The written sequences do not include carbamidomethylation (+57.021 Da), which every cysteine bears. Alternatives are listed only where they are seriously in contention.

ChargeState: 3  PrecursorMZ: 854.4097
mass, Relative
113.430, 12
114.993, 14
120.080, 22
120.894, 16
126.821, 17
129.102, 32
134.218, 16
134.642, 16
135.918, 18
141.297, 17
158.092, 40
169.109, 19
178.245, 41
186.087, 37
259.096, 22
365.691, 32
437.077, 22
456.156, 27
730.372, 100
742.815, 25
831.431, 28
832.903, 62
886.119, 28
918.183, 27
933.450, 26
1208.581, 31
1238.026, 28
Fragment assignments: 120.08 imm(F), 129.10 y1-H2O, 158.09 a2, 186.09 b2, 365.69 y8++, 730.37 y8, 831.43 y9, 1208.58 y12
Possible peptides:
1) NANDEWGPLEKVEFTTPAGE(me)AGSK 35%
Precursor neutral mass: 2560.207 Da

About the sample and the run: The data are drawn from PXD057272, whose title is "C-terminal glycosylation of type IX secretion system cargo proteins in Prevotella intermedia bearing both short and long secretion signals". Taxonomy: Prevotella intermedia ATCC 25611 = DSM 20706. Recorded for this sample: strain: ATCC 25611; medium: brain-heart infusion and tryptic soy broth with hemin, vitamin K and cysteine; time: 24 h growth. The peptides come from proteins digested with trypsin. The mass spectrometer used for acquisition was Orbitrap Fusion Lumos.